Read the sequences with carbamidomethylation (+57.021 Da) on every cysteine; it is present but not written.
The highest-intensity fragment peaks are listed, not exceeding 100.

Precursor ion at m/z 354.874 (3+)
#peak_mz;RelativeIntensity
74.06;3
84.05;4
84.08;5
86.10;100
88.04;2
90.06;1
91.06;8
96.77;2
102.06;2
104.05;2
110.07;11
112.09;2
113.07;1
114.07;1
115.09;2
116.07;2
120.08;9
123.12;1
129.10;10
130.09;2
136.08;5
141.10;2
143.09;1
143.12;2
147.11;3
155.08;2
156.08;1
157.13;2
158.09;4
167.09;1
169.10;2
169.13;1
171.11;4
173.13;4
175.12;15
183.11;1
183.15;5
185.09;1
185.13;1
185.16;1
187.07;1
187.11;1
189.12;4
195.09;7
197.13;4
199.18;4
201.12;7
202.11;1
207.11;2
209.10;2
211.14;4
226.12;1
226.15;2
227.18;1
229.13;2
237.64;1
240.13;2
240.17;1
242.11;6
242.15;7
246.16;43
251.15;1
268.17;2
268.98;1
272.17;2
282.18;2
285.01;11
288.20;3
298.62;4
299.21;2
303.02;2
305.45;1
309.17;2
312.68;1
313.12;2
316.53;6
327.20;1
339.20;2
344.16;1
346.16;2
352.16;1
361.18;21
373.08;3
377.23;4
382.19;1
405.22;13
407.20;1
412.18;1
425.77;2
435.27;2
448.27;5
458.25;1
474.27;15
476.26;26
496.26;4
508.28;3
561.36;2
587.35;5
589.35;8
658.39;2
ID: HGPIALLDAR
Reliability: confident
Not ruled out: none
Modifications: none | Monoisotopic mass: 1061.5982 Da | Matched intensity: 62% | Backbone bonds with an ion: 7 of 9 | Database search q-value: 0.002 | Neutral mass: 1061.600 Da | Stretches of unproven order: H1-G2, P3-I4
Assigned peaks:
- immonium L/I, 86.10
- immonium D, 88.04
- immonium H, 110.07
- immonium R-NH3, 112.09
- int GP, 155.08
- y1-NH3, 158.09
- a2, 167.09
- y1, 175.12
- int PI-CO, 183.15
- int DA, 187.07
- b2, 195.09
- int LL-CO, 199.18
- int PI, 211.14
- int LL, 227.18
- y2-NH3, 229.13
- y4^2, 237.64
- y2, 246.16
- int GPI, 268.17
- int PIA, 282.18
- int GPIA, 339.20
- y3-NH3, 344.16
- y3, 361.18
- a4, 377.23
- b4, 405.22
- a5, 448.27
- b5-H2O, 458.25
- y4, 474.27
- b5, 476.26
- y5, 587.35
- b6, 589.35
- y6, 658.39

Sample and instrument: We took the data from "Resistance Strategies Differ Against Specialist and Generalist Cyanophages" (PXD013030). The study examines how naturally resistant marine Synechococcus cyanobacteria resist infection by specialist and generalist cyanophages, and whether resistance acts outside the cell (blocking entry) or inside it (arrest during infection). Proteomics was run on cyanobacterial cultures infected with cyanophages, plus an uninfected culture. Protease for the digest: trypsin. Instrument used: Q Exactive. Fragmentation used: HCD.